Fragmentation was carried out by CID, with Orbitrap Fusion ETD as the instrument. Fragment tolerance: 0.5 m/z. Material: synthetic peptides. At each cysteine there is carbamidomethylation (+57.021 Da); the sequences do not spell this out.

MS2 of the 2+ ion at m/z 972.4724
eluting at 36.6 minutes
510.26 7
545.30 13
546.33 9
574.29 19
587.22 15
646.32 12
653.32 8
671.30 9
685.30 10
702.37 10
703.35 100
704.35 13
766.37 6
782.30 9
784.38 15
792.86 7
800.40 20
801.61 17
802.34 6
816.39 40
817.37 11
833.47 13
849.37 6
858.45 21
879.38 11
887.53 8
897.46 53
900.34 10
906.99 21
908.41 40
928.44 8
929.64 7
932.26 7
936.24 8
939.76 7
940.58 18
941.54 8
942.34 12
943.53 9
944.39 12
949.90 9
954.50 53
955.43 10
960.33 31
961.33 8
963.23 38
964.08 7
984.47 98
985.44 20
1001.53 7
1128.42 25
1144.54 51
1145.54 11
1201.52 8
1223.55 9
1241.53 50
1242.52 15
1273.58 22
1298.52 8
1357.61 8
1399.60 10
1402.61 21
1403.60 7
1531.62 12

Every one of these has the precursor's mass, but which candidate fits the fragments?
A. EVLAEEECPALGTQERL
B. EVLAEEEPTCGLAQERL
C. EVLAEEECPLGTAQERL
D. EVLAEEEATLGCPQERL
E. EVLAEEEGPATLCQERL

A
Matches among the b and y ions: 22 for A, 14 for B, 16 for C, 14 for D and 14 for E.

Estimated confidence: secure, 99%
Fragment assignments: 545.30 y4, 646.32 y5, 703.35 y6, 816.39 y7, 887.53 y8, 984.47 y9, 1144.54 y10, 1273.58 y11, 1402.61 y12, 1531.62 y13, 766.37 y13++, 802.34 y14++, 858.45 y15++, 908.41 y16++, 671.30 b6, 800.40 b7, 960.33 b8, 1128.42 b10, 1241.53 b11, 1298.52 b12, 1399.60 b13, 906.99 b16++, 685.30 y6-H2O, 792.86 y14-H2O++, 849.37 y15-H2O++, 653.32 b6-H2O, 782.30 b7-H2O, 942.34 b8-H2O, 1223.55 b11-H2O, 932.26 a8, 963.23 precursor-H2O++, 704.35 y6 iso1, 817.37 y7 iso1, 943.53 b8-H2O iso1, 961.33 b8 iso1, 985.44 y9 iso1, 1145.54 y10 iso1, 1242.52 b11 iso1, 1403.60 y12 iso1